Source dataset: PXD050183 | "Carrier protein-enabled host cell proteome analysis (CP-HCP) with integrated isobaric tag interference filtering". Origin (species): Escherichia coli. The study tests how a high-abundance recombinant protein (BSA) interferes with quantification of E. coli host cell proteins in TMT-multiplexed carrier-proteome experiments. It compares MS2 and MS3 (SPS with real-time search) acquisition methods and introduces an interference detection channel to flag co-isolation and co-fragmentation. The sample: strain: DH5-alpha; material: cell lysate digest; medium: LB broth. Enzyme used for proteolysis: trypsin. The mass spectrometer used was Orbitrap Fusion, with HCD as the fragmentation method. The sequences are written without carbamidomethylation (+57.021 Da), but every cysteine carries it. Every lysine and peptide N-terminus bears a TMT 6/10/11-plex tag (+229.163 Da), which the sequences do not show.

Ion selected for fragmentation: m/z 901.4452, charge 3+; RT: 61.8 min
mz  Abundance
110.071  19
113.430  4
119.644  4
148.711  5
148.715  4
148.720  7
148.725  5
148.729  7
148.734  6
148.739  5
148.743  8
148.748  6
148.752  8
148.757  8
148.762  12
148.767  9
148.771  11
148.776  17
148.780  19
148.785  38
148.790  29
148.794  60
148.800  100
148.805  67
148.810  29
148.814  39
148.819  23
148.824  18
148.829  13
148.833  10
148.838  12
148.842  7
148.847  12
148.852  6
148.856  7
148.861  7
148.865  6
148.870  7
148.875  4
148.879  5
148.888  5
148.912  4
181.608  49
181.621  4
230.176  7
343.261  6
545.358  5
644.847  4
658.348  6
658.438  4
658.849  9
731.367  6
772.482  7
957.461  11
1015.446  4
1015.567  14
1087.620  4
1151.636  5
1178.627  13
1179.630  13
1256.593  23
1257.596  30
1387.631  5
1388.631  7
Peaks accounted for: 110.071 immonium H, 343.261 b1, 545.358 b3, 658.348 b9(2+), 658.438 b4, 731.367 y7, 772.482 b5, 957.461 y9, 1015.567 b7, 1178.627 b8, 1179.630 b8 iso1, 1256.593 y12, 1257.596 y12 iso1, 1387.631 y13, 1388.631 y13 iso1
Proposed peptide: ITTLNENYHMPAMPEGAEEGIR (highly likely, 90%)
PTMs: only the fixed ones; Formula: C113[13C]4H185N30[15N]O38S2; Calculated monoisotopic mass: 2701.3043 Da; Matched intensity: 18%; Bonds covered: 10 of 21; Source protein: Pyruvate dehydrogenase E1 component (aceE, P0AFG9); Protein positions: 690-711; Taxon: Escherichia coli; Measured neutral mass: 2701.314 Da; Specificity: one end was not made by the enzyme